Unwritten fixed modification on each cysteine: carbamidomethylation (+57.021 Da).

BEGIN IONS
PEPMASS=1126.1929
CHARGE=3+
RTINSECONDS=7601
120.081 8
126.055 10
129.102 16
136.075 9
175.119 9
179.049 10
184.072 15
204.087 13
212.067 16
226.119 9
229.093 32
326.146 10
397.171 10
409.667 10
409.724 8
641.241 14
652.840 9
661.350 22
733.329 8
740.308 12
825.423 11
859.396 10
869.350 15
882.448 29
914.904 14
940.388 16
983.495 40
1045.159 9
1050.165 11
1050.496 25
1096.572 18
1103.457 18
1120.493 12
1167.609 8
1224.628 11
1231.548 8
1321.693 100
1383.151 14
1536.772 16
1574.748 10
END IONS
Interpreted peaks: Imm-F at 120.081 | Imm-Y at 136.075 | y1 at 175.119 | b2-17 at 212.067 | internal-QP at 226.119 | b2 at 229.093 | b3 at 326.146 | internal-PPSD at 397.171 | internal-PPSDDE at 641.241 | y12-17^2 at 652.840 | y12^2 at 661.350 | y6 at 825.423 | y7 at 882.448 | y8 at 983.495 | y28^3 at 1050.165 | y28^3 isotope at 1050.496 | y9 at 1096.572 | y10 at 1167.609 | y11 at 1224.628 | y12 at 1321.693 | y14 at 1536.772 | y28^2 at 1574.748
First choice: NNPPSDDEVEAYKYAFSQPGALTGPINYYR 90%
Molecular formula: C152H218N38O50; Calculated mass: 3375.5684 Da; Precursor error: -3.4 ppm; Explained intensity: 66%; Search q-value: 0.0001; Source protein: AB hydrolase-1 domain-containing protein (DPMN_107648, A0A9D4K7C2); Order not shown by the fragments: P4-F16, S17-Q18, P25-Y29

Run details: Derived from Dreissena rostriformis bugensis. Proteins were subjected to digestion with trypsin. Acquisition instrument: Q Exactive HF-X.